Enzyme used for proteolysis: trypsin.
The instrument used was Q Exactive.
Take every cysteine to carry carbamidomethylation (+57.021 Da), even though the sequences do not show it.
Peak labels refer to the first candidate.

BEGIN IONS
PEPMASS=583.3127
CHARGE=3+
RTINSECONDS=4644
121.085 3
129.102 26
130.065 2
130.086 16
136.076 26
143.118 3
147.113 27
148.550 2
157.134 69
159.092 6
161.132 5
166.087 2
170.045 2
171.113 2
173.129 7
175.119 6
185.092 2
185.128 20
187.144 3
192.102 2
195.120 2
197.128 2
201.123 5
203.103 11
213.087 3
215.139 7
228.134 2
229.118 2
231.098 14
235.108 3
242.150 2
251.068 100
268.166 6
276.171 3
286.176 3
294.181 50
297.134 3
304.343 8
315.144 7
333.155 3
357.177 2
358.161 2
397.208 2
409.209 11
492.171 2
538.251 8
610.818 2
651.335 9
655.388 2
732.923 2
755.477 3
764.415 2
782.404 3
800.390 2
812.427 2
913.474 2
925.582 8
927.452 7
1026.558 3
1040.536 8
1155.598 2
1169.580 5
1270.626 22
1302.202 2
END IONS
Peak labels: y1 +K (147.113); y2 +F (294.181); y3 +D (409.209); y4 +E (538.251); y5 +L (651.335); y6 +I (764.415); y10²⁺ (610.818); y13²⁺ +TEI (782.404); b2 +AL (185.128); b3 +T (286.176); y1-H2O (129.102); y1-NH3 (130.086); y2-H2O (276.171); b3-H2O (268.166); b4-H2O (397.208); a2 (157.134); int(ENI) (357.177); int(LED) (358.161)
Peptide candidates:
* ALTEIGRENILEDFK (confidence 0.99)
Chemical formula: C77H126N20O26
Precursor error: +0.6 ppm
Share of listed intensity explained: 45%
Bonds covered: 9 of 14
Measured neutral mass: 1746.916 Da
Order taken from the database: A1-L2, E4-I5, G6-N9